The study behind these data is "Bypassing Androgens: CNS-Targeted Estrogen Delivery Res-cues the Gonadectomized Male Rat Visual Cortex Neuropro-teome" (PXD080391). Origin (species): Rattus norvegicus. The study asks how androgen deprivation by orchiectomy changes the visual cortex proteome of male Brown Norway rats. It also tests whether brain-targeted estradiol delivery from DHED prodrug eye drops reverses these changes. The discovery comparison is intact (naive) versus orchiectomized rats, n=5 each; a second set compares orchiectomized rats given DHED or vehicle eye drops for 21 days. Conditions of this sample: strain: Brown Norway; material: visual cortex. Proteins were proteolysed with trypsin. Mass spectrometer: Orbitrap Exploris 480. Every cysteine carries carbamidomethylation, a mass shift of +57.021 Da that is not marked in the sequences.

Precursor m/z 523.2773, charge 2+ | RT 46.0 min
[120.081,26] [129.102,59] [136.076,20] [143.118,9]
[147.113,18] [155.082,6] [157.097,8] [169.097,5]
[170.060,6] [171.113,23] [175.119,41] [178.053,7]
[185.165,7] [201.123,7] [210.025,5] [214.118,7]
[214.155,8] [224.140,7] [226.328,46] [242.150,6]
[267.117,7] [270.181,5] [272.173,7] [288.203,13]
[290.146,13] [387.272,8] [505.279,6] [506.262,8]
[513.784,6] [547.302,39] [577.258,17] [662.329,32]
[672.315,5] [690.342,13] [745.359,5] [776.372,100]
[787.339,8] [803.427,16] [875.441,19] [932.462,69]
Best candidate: LGVNDCVLR (99%)
Chemical formula: C43H76N14O14S; Monoisotopic mass: 1044.5386 Da; Matched intensity: 60%; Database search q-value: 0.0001; From protein: Disks large homolog 3 (Dlg3, Q62936); Species: Rattus norvegicus
Interpreted peaks: 175.12 y1, 288.20 y2, 387.27 y3, 547.30 y4, 662.33 y5, 776.37 y6, 875.44 y7, 932.46 y8, 171.11 b2, 270.18 b3, 143.12 a2, 129.10 GV-CO internal, 157.10 GV internal, 214.12 VN internal